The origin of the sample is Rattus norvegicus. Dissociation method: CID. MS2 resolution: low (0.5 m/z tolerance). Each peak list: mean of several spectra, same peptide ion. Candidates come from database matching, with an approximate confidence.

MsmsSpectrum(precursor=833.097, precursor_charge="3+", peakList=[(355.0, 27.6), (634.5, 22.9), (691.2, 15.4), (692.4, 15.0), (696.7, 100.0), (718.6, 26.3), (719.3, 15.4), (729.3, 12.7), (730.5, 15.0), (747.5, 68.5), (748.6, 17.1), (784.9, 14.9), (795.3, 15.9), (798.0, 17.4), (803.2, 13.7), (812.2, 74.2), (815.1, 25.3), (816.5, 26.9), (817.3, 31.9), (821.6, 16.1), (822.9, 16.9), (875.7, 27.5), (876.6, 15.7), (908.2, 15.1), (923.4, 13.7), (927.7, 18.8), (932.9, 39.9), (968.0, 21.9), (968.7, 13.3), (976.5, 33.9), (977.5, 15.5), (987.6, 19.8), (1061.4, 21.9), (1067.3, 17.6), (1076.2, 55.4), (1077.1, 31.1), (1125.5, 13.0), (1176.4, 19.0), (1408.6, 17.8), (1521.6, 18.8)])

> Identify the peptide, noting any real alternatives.
MSQRFPNAEFAEITKLATDVTK (0.99)

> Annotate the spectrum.
812.2	b14^2
747.5	y7
1076.2	y19^2 or b19^2
932.9	b16^2
976.5	y9
875.7	y8
634.5	y6
968.0	b17^2
1061.4	b9
1176.4	b21^2
1521.6	b13
1408.6	b12
1067.3	b19-H2O^2 or y19-H2O^2
748.6	y7 iso1
876.6	y8 iso1
977.5	y9 iso1
719.3	y13^2
730.5	y7-NH3 or b6-NH3
803.2	b14-H2O^2
1125.5	b20^2
729.3	b6-H2O or y7-H2O

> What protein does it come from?
Albumin (Alb, P02770), residues 243 to 264.

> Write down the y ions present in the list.
y6, y7, y8, y9 and y13.

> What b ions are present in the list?
b9, b12, b13, b14, b16, b17, b20 and b21.